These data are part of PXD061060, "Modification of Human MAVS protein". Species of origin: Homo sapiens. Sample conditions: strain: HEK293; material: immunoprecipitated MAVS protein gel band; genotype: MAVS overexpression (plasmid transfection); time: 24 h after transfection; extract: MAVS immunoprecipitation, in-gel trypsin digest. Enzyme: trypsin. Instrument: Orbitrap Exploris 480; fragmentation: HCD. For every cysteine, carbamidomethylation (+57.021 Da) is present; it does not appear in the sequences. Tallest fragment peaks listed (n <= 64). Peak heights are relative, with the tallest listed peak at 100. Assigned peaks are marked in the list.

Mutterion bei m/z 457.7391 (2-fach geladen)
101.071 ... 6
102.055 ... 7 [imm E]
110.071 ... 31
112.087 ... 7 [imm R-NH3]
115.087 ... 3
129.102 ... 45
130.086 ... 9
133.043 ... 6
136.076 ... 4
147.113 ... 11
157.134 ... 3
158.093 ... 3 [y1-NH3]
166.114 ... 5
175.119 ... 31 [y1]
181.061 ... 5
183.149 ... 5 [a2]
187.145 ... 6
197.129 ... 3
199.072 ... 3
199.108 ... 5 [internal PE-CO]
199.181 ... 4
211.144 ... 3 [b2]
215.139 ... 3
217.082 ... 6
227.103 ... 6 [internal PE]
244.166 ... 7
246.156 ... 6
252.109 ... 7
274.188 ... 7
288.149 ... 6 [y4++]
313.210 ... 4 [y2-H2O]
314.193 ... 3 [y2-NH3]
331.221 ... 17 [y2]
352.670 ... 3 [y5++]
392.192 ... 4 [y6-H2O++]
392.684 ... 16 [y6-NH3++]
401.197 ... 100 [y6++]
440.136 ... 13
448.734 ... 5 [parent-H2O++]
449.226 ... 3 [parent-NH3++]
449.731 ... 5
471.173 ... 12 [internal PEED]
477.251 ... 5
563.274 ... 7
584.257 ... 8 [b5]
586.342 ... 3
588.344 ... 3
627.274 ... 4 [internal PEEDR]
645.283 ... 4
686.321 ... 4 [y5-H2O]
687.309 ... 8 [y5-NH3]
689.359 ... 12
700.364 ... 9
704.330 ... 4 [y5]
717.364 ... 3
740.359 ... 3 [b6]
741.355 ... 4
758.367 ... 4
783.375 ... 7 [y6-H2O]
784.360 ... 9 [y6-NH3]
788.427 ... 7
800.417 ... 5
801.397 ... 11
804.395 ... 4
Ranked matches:
* IPEEDRR: 99%
Elemental formula: C37H63N13O14 | Calculated monoisotopic mass: 913.4617 Da | Matched intensity: 50% | Source protein: Heat shock 70 kDa protein 6 (HSPA6, P17066) | Position in protein: 564-570 | Organism: Homo sapiens | Precursor neutral mass: 913.464 Da | Order not shown by the fragments: E4-D5